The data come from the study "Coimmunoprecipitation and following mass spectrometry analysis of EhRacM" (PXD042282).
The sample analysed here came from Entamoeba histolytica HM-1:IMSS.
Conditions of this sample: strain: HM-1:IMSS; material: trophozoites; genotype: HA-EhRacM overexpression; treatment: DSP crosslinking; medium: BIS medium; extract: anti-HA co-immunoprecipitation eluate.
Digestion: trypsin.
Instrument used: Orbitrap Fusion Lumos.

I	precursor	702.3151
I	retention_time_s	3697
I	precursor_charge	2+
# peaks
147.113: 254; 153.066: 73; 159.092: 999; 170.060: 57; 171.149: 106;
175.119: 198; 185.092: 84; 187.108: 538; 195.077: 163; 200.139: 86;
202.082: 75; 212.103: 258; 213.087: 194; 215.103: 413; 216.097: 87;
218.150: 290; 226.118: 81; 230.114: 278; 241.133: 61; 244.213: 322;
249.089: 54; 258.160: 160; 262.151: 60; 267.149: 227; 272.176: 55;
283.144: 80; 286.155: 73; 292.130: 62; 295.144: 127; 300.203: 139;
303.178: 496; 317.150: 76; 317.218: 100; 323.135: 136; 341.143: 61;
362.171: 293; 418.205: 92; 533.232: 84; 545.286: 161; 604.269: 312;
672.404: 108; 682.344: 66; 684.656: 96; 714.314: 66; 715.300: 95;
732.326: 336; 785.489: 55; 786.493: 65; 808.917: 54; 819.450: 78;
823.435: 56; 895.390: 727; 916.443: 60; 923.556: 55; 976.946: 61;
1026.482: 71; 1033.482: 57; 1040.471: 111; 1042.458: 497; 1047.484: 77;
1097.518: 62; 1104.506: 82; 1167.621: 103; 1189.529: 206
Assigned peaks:
mz,ion
175.119,y1
187.108,a2
215.103,b2
267.149,internal FF-CO
286.155,y2-NH3
292.130,internal YQ
295.144,internal FF
303.178,y2
362.171,b3
418.205,y3
533.232,y4
604.269,y5
714.314,y6-H2O
715.300,y6-NH3
732.326,y6
895.390,y7
1042.458,y8
1189.529,y9
Putative peptide: DVFFYQADDQR
Probability correct: 99%
PTMs: none
Calculated mass: 1402.6153 Da
Mass error: +0.2 ppm
Bonds covered: 9 of 10
Protein: Tubulin gamma chain (G-TUB, P54401)
Protein's organism: Entamoeba histolytica
Observed mass: 1402.616 Da